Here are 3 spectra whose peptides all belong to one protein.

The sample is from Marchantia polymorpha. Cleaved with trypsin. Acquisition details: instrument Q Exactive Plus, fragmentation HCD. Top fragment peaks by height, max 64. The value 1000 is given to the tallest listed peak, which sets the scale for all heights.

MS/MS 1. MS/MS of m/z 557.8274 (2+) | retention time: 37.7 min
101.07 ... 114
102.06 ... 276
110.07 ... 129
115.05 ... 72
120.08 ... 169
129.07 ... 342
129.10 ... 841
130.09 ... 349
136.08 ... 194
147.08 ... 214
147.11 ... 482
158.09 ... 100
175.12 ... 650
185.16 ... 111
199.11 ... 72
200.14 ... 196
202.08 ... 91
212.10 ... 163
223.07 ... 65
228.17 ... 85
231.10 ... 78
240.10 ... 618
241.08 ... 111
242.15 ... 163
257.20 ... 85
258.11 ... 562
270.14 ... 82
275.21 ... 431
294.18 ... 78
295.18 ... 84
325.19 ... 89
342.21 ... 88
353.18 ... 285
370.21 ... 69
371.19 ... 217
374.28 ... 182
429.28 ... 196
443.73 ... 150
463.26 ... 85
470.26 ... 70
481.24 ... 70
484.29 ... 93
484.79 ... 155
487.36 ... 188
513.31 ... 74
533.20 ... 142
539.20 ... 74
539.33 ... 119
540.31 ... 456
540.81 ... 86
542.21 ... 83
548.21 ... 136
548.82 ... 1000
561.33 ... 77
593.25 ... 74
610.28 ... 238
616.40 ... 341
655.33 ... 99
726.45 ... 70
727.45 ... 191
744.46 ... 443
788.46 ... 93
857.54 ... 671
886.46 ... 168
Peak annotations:
ion	m/z
immonium Q	101.07
a1	102.06
y1-H2O	129.10
y1-NH3	130.09
y1	147.11
internal-VK	228.17
b2-H2O	240.10
b2-NH3	241.08
internal-QL	242.15
y2-H2O	257.20
b2	258.11
y2	275.21
b3-H2O	353.18
internal-QLQ	370.21
b3	371.19
y3	374.28
y7++	429.28
internal-QELV	470.26
b4-H2O	481.24
y8-NH3++	484.79
y4	487.36
precursor-H2O++	548.82
b5-H2O	610.28
y5	616.40
y6-H2O	726.45
y6	744.46
y7	857.54
Best hit: EQLQELVKK - 0.99

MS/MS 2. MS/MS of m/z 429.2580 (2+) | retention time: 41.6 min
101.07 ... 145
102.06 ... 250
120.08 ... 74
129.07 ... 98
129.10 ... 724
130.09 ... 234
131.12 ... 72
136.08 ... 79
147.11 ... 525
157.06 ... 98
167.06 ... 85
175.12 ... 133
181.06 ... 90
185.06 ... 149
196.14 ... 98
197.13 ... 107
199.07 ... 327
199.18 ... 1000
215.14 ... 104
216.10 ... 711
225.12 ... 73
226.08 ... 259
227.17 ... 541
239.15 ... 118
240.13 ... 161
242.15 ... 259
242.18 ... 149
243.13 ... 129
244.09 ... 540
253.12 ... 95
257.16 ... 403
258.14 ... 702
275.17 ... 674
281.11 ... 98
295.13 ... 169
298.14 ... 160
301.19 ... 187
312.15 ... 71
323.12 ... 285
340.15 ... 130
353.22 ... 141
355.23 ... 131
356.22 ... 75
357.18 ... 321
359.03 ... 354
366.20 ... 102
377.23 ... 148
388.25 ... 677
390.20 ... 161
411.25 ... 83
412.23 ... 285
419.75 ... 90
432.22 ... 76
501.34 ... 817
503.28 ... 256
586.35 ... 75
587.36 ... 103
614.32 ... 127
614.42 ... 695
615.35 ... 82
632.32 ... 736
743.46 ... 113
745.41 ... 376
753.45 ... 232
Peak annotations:
ion	m/z
immonium Q	101.07
immonium E	102.06
y1-H2O	129.10
y1-NH3	130.09
y1	147.11
a2	216.10
b2-H2O	226.08
b2	244.09
y2-H2O	257.16
y2-NH3	258.14
y2	275.17
b3-NH3	340.15
internal-LLQ	355.23
internal-ELL	356.22
b3	357.18
y3	388.25
y4	501.34
y5	614.42
y6	743.46
Best hit: NELLLQK - 0.99

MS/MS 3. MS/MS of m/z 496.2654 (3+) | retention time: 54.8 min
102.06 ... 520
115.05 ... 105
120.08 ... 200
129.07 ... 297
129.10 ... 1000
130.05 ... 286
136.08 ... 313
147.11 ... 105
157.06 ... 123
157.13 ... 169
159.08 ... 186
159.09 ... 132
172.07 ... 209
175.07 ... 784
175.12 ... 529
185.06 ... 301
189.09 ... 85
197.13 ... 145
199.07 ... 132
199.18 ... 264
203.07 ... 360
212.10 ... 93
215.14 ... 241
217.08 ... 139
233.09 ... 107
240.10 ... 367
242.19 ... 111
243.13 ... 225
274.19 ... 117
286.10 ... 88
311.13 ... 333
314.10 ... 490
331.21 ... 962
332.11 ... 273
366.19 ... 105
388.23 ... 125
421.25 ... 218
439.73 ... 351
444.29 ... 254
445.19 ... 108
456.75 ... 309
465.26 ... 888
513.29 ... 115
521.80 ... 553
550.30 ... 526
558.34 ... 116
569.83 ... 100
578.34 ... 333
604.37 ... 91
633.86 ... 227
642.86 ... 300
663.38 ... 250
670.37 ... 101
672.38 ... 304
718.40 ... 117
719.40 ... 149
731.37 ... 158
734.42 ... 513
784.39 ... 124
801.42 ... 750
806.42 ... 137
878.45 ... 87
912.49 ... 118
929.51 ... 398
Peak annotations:
ion	m/z
immonium E	102.06
a2	175.07
y1	175.12
b2-H2O	185.06
internal-SE-CO	189.09
internal-SE-H2O	199.07
b2	203.07
internal-EL-CO	215.14
internal-SE	217.08
internal-IK	242.19
internal-EL	243.13
y2	274.19
b3-H2O	314.10
y3	331.21
b3	332.11
y4	444.29
b4	445.19
y8-NH3++	456.75
y8++	465.26
y9-NH3++	513.29
y9++	521.80
y5	558.34
y10-NH3++	569.83
y10++	578.34
y11-H2O++	633.86
y11++	642.86
y6	672.38
y7-NH3	784.39
y7	801.42
y8-NH3	912.49
y8	929.51
Best hit: DSELIKENNLGVR - 0.99

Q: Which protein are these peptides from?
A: isopentenyl-diphosphate Delta-isomerase (AXG93_745s1210, A0A176VQY4).

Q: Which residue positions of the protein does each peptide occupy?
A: NELLLQK (173-179), DSELIKENNLGVR (203-215), EQLQELVKK (287-295).

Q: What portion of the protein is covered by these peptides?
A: 9% (29 of 341 residues).